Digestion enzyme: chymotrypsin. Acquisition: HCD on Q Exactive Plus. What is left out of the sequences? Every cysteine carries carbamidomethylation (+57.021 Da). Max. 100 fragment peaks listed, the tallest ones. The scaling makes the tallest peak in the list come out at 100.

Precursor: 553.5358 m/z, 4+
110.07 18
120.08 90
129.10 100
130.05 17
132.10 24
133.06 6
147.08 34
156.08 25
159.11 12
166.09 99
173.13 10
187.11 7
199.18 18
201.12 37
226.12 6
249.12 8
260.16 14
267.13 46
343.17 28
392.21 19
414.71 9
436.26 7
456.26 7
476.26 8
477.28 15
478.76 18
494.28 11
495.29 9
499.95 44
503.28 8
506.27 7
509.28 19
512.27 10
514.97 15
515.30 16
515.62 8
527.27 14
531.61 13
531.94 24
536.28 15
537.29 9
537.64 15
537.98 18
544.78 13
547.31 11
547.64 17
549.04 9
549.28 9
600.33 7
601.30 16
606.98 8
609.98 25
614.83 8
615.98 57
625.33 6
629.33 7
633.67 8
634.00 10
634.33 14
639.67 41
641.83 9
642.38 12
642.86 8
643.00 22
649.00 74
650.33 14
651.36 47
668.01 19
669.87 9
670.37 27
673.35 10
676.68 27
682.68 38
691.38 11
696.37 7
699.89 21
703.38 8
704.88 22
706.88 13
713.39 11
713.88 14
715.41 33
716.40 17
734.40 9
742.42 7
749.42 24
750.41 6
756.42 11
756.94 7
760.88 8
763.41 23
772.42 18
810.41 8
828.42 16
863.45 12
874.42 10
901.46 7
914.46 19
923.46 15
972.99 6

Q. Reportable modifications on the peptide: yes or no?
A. None.

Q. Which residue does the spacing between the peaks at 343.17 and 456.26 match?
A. Gap 113.09: leucine or isoleucine (L/I), residue mass 113.08.

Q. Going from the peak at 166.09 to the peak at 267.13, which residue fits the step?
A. A difference of 101.04 is observed; it matches threonine (T), residue mass 101.05.

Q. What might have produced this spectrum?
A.
* RADIKEDKDGKSRGMGTVTF (0.99)

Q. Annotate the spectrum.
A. 166.09 y1 | 120.08 F immonium | 649.00 b18^3+ | 615.98 b17^3+ | 267.13 y2 | 682.68 b19^3+ | 343.17 b3 | 914.46 b17-18^2+ | 478.76 b8^2+ | 828.42 b7 | 923.46 b17^2+ | 536.28 b9^2+ | 527.27 b9-18^2+ | 713.39 b6 | 414.71 b7^2+ | 549.28 precursor-17^4+ | 549.04 precursor-18^4+ | 249.12 y2-18 | 810.41 b7-18 | 696.37 b6-17 | 456.26 b4 | 750.41 b13^2+